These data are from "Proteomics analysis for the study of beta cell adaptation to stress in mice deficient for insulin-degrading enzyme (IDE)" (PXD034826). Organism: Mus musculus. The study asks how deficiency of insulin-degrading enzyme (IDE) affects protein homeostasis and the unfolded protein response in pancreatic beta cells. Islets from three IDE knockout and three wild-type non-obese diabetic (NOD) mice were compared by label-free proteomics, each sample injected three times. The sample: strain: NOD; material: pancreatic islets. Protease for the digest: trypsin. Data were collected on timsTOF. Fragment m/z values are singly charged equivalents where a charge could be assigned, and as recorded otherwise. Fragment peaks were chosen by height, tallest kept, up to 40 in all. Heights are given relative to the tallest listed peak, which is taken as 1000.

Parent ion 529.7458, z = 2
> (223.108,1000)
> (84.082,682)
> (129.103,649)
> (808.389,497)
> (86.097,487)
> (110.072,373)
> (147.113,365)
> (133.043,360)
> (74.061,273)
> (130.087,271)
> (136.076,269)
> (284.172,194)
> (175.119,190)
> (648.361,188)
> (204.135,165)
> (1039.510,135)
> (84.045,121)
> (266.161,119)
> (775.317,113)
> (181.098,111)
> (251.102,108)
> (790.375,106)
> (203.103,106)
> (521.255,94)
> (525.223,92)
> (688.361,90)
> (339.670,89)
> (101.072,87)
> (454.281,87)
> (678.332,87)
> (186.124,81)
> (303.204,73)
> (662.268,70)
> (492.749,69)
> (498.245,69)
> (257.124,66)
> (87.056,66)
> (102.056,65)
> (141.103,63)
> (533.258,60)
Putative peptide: SYC(cam)GHGIHK
P(correct): 0.99
PTMs: carbamidomethylation on C3
Formula: C45H67N15O13S
Precursor error: +0.7 ppm
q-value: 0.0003
Peaks accounted for:
mz,ion
84.082,imm(K-NH3)
86.097,imm(L/I)
110.072,imm(H)
129.103,y1-H2O
130.087,y1-NH3
133.043,imm(C(cam))
136.076,imm(Y)
147.113,y1
223.108,a2
251.102,b2
266.161,y2-H2O
284.172,y2
454.281,y4
648.361,y6
775.317,b7
808.389,y7